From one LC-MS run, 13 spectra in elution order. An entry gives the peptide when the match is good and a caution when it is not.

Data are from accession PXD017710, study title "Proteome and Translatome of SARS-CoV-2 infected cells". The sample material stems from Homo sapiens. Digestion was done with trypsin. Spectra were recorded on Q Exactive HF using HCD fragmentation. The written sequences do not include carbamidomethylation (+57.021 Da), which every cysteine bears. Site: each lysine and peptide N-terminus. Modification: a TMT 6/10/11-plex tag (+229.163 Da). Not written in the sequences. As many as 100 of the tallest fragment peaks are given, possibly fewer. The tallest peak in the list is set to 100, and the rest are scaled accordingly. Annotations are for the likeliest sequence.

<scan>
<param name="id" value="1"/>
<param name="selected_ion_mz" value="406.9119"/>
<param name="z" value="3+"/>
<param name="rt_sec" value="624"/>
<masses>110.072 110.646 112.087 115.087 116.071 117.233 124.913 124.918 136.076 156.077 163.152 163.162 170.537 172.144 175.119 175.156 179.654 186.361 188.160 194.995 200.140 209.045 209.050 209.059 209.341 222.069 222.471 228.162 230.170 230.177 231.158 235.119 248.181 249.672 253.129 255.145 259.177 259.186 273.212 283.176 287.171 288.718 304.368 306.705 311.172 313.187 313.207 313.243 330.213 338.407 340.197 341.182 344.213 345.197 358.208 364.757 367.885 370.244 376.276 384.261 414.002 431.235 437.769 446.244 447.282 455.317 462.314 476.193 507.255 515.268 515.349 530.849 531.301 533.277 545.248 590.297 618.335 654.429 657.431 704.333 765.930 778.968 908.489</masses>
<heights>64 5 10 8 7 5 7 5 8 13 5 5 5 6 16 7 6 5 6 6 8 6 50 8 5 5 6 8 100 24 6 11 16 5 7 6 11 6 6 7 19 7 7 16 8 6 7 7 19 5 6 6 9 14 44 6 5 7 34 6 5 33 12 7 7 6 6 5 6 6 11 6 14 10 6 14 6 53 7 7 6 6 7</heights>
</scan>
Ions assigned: 376.276: y1+, 437.769: y6++, 345.197: b1+, 446.244: b2+, 533.277: b3+, 590.297: b4+, 515.349: y2-NH3+, 306.705: y3-NH3++, 515.268: b3-H2O+, 112.087: imm(R-NH3), 230.170: intact tag
Best candidate: DTSGPRK, likely, 70%

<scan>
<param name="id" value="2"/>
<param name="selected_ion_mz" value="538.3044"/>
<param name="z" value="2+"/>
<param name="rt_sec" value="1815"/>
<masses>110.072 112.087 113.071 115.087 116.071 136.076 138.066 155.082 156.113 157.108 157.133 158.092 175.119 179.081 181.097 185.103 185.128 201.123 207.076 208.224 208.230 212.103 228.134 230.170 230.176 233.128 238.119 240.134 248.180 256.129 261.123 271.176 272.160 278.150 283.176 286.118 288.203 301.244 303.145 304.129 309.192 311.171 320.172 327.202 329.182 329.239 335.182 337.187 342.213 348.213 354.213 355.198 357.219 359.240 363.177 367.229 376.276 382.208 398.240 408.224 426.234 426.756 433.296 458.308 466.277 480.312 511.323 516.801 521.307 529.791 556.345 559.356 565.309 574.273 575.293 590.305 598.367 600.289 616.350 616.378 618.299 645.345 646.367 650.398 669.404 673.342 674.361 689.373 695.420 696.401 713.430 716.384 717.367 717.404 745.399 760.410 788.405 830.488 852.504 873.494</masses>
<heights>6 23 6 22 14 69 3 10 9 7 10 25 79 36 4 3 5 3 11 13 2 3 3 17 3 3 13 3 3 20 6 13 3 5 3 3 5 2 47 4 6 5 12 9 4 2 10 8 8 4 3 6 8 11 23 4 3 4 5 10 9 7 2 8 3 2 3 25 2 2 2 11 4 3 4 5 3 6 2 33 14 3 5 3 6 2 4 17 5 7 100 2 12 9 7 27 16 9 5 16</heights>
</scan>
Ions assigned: nothing assigned
Best candidate: not identified

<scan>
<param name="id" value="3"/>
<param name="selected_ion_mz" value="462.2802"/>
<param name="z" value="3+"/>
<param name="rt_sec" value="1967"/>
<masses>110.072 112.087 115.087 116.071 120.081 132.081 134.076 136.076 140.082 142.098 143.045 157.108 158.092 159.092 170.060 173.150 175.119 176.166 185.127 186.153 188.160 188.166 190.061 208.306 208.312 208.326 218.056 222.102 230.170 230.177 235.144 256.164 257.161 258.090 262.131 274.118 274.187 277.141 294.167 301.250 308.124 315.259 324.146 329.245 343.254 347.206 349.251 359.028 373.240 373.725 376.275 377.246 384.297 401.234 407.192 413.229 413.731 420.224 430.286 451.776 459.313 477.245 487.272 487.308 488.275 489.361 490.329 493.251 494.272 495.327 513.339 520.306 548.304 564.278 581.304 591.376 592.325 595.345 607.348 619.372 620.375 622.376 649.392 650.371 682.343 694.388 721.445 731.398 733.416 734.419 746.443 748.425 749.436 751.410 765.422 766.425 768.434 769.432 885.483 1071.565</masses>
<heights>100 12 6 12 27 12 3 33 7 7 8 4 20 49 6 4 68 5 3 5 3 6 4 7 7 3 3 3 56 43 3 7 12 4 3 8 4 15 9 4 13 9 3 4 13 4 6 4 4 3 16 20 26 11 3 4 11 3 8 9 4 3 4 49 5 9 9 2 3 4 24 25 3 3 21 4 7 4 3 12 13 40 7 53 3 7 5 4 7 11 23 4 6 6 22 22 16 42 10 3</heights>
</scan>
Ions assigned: nothing assigned
Best candidate: no reliable match

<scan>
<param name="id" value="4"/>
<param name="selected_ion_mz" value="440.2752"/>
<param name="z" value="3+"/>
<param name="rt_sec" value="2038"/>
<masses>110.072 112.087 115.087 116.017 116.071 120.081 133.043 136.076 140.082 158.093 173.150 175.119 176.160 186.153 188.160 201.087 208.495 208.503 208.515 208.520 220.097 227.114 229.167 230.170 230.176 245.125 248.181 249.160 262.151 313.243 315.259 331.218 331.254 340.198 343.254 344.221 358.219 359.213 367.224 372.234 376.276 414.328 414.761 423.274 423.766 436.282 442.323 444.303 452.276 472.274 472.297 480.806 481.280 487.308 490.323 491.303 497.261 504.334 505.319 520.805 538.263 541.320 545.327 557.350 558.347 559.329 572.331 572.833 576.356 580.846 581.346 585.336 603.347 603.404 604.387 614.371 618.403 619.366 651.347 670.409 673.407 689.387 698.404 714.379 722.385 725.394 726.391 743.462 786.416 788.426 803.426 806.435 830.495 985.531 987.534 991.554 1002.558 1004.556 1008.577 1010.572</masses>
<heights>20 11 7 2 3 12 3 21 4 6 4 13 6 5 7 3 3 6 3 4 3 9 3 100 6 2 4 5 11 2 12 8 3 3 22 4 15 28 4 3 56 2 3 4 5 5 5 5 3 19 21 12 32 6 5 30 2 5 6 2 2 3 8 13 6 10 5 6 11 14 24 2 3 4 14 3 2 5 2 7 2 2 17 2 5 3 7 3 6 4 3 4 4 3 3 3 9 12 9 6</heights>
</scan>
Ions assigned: 376.276: y1+, 491.303: y2+, 604.387: y3+, 480.806: y6++, 359.213: b1+, 472.297: b2+, 559.329: b3+, 358.219: b4++, 414.761: b5++, 472.274: b6++, 743.462: y4-NH3+, 372.234: y4-NH3++, 830.495: y5-NH3+, 541.320: b3-H2O+, 698.404: b4-NH3+, 331.218: a1+, 444.303: a2+, 112.087: imm(R-NH3), 230.170: intact tag
Best candidate: ELSRLDK, probable, 90%

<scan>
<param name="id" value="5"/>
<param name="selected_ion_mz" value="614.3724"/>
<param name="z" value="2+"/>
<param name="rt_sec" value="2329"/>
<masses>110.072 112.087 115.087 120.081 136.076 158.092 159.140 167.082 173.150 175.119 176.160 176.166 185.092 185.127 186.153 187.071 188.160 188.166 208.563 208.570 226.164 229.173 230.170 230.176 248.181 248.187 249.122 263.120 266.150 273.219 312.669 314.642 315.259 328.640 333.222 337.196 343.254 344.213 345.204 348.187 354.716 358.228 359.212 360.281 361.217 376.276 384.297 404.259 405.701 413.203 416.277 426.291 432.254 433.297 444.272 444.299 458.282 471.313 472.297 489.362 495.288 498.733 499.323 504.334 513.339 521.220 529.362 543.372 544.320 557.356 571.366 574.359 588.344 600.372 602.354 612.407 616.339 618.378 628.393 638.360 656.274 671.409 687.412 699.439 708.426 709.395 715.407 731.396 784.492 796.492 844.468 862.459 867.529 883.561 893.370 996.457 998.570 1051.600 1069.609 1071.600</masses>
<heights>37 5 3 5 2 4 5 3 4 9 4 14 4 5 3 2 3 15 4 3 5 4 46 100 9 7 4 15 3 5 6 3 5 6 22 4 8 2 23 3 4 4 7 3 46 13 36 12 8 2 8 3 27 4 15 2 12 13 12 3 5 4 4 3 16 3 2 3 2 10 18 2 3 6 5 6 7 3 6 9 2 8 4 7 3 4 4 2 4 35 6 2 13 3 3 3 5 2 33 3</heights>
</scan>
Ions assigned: nothing assigned
Best candidate: none found

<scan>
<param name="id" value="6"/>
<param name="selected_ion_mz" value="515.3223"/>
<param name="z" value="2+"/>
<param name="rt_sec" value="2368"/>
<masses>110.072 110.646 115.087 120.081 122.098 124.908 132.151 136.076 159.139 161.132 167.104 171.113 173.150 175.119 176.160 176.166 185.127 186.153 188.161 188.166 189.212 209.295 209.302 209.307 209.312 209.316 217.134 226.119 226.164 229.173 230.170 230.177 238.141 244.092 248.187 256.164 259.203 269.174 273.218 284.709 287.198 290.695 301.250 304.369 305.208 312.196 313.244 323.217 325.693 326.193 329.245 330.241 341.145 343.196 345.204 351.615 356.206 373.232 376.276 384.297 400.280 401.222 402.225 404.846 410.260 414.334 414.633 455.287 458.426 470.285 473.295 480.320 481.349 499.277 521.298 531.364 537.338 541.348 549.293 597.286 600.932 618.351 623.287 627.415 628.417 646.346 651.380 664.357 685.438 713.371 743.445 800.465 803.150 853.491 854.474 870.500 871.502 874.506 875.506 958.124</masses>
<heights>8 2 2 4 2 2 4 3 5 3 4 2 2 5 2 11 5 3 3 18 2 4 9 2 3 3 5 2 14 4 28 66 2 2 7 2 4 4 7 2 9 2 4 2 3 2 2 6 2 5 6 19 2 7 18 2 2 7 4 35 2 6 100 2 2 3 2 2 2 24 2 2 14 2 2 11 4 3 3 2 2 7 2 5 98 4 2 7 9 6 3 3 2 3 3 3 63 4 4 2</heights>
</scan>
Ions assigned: nothing assigned
Best candidate: none found

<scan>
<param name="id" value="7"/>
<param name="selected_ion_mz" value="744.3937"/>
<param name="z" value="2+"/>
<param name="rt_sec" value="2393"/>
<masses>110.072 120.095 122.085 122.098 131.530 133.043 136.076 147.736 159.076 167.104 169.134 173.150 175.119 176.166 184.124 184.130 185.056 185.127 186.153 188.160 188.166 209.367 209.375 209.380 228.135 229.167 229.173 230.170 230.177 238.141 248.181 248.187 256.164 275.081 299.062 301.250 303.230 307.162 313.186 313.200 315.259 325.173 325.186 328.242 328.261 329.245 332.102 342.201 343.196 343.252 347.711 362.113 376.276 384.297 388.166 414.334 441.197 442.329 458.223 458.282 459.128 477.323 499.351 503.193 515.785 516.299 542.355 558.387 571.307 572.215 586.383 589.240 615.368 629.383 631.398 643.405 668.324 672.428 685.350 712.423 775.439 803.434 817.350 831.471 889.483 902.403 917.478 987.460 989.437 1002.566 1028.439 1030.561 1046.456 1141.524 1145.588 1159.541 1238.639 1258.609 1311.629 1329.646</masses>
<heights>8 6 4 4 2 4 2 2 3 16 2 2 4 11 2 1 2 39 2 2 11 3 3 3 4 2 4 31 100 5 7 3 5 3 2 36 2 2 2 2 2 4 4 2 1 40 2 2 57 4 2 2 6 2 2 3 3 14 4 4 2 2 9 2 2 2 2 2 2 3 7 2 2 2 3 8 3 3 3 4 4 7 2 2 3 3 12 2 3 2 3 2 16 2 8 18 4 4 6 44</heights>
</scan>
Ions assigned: nothing assigned
Best candidate: not identified

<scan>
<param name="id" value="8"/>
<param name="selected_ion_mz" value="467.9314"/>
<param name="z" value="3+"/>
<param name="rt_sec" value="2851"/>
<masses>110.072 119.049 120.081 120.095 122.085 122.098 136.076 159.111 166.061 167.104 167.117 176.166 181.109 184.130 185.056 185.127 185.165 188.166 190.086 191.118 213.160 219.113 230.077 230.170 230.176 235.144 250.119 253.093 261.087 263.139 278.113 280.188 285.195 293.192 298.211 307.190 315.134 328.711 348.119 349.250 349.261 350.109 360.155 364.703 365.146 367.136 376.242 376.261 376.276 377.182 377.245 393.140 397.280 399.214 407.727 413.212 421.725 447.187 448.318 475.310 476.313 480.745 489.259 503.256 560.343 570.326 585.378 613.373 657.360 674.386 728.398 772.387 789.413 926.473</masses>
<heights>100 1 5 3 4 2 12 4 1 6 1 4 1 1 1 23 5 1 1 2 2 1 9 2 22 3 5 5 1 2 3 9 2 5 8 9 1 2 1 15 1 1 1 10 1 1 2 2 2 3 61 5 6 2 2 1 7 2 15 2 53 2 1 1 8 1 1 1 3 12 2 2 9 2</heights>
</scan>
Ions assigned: nothing assigned
Best candidate: no peptide assigned

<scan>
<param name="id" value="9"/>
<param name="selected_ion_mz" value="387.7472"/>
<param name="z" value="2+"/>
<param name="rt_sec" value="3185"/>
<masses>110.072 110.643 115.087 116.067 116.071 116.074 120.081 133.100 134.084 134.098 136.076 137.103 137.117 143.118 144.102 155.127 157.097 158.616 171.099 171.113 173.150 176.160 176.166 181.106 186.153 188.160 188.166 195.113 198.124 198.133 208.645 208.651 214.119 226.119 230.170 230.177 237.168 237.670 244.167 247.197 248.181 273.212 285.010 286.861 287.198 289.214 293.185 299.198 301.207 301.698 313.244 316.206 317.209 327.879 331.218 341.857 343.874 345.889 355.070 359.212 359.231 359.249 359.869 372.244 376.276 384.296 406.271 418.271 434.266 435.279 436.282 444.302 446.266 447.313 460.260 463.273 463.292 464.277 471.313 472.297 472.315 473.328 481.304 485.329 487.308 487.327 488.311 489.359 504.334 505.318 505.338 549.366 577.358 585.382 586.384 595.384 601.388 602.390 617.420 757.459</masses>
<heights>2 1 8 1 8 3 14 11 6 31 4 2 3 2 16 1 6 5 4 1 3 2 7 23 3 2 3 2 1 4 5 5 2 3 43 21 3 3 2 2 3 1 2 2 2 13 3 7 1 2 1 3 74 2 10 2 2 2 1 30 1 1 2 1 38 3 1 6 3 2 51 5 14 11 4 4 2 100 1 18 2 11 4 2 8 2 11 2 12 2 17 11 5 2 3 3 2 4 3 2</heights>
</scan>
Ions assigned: nothing assigned
Best candidate: no confident match

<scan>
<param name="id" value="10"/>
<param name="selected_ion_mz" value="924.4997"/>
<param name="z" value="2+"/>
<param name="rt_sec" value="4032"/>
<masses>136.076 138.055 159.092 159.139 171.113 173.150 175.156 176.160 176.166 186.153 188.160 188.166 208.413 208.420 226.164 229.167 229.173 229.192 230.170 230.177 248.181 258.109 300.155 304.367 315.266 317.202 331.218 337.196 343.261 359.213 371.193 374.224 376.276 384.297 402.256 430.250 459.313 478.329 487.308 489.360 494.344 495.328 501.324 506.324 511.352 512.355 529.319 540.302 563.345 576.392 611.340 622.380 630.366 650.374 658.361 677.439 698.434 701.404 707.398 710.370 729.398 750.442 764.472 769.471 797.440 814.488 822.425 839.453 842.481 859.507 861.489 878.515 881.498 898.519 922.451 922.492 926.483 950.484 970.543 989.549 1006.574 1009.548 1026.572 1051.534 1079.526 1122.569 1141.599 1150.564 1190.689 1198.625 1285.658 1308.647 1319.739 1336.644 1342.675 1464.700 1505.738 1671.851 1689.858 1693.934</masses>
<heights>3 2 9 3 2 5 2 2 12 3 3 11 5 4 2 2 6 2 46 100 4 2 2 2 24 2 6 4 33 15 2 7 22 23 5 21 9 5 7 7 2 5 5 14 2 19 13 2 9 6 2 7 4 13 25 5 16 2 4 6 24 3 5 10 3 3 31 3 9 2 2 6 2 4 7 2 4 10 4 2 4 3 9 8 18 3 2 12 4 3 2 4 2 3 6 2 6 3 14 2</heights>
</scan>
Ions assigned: nothing assigned
Best candidate: no peptide assigned
Several fragments fit a peptide of similar m/z: EAVEAIQNSTSIK/2 at m/z 924.53, with 376.276: y1+, 430.250: b2+, 489.360: y2+, 529.319: b3+, 576.392: y3+, 658.361: b4+, 677.439: y4+, 729.398: b5+, 764.472: y5+, 842.481: b6+, 878.515: y6+, 970.543: b7+, 1006.574: y7+, 1190.689: y9+, 1319.739: y10+

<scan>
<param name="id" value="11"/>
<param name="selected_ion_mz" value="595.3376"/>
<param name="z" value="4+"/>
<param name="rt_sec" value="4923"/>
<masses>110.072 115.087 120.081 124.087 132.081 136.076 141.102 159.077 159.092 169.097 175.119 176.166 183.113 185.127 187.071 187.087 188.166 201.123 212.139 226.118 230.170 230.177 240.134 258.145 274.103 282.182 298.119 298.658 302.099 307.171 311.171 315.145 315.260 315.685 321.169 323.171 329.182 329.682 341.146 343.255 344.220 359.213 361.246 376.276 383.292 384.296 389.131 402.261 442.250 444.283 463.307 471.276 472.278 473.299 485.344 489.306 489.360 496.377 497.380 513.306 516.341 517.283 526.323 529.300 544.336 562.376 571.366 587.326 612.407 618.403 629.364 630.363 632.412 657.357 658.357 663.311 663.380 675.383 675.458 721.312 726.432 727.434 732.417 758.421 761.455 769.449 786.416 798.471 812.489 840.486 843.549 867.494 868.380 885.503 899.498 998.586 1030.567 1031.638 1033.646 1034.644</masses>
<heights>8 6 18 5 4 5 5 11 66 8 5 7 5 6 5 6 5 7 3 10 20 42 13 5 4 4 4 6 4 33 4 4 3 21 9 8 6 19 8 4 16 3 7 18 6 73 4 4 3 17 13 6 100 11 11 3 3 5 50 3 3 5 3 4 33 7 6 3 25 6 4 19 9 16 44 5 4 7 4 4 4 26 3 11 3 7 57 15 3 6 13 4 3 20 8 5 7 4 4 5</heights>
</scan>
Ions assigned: nothing assigned
Best candidate: unassigned

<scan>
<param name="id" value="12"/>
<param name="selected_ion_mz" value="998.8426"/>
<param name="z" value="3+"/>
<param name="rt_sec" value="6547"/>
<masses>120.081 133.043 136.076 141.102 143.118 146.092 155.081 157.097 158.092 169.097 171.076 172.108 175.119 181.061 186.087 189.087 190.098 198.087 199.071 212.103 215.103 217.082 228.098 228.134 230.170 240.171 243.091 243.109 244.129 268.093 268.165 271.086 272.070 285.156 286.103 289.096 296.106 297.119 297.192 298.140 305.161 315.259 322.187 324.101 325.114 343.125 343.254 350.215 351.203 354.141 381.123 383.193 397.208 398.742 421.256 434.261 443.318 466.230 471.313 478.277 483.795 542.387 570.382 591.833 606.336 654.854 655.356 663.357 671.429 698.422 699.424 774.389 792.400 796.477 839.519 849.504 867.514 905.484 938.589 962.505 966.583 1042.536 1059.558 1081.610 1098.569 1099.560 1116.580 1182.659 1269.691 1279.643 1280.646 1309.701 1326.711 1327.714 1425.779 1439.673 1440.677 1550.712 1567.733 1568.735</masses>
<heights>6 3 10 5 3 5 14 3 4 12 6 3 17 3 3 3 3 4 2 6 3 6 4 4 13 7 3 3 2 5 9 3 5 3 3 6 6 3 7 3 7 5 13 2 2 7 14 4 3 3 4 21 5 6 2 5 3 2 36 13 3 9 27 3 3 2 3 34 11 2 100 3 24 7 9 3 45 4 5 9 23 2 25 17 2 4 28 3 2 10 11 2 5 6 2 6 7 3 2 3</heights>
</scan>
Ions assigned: nothing assigned
Best candidate: not identified
Several fragments fit a peptide of similar m/z: LQVEPAVDTSGVQCYGPGIEGQGVFR/3 at m/z 998.18, with 175.119: y1+, 322.187: y2+, 421.256: y3+, 471.313: b2+, 478.277: y4+, 570.382: b3+, 606.336: y5+, 663.357: y6+, 699.424: b4+, 792.400: y7+, 796.477: b5+, 867.514: b6+, 905.484: y8+, 962.505: y9+, 966.583: b7+, 1059.558: y10+, 1081.610: b8+, 1116.580: y11+, 1182.659: b9+, 1269.691: b10+, 1279.643: y12+, 1326.711: b11+, 1425.779: b12+, 1439.673: y13+, 1567.733: y14+

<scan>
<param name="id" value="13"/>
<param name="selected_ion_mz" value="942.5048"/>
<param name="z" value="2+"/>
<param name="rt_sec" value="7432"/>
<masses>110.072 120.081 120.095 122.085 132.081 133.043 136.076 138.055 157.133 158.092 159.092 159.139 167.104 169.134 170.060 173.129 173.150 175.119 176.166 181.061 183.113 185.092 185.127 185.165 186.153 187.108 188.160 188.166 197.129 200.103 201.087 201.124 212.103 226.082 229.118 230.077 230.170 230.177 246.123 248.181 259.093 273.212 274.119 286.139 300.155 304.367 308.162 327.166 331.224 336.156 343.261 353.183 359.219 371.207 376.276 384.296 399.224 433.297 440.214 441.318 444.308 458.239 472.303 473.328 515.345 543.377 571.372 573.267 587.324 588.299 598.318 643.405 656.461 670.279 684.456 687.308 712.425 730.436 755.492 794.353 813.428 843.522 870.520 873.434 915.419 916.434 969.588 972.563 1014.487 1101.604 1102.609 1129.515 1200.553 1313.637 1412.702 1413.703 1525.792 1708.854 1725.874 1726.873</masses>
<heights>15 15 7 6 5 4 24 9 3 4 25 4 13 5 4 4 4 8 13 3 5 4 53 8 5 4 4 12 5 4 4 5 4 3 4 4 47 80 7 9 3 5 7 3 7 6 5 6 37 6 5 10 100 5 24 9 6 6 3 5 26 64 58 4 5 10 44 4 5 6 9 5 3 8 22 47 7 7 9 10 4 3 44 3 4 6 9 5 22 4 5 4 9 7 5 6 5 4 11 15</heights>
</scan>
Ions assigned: nothing assigned
Best candidate: unknown